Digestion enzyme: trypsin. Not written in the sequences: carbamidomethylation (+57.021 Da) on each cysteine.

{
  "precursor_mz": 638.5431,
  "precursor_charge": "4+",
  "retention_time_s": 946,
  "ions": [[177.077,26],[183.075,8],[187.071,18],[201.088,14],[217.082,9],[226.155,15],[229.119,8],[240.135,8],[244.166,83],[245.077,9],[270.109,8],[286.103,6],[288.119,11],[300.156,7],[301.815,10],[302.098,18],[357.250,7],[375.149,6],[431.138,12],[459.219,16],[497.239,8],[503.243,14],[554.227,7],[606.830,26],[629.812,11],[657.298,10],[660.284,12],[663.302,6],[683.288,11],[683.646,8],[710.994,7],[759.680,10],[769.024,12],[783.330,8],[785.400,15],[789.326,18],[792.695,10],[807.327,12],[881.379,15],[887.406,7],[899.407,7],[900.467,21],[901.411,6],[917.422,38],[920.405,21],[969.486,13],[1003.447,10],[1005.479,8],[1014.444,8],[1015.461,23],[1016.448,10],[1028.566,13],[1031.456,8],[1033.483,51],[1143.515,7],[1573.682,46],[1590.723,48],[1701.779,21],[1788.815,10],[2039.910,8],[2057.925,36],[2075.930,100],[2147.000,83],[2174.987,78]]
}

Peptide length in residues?
Peptide length = 24 residues.

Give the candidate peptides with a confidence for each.
DADEKTEKPETEEAKSSEAVEASA
ID confidence: secure
Could also be: none found

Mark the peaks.
b19 (2075.930), a20 (2147.000), b20 (2174.987), b14 (1573.682), b8 (917.422), b19-H2O (2057.925), b15 (1701.779), b7 (789.326), b2 (187.071), b3 (302.098), b8 2+ (459.219), b6 (660.284), b4 (431.138), internal SEA (288.119), b16 (1788.815), internal SEA-H2O (270.109), internal EAV (300.156), b10 (1143.515), b8-H2O (899.407), internal SSEA (375.149)

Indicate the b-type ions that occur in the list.
b2, b3, b4, b6, b7, b8, b10, b14, b15, b16, b19 and b20.

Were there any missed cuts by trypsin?
The count is 2, after K5 and K15.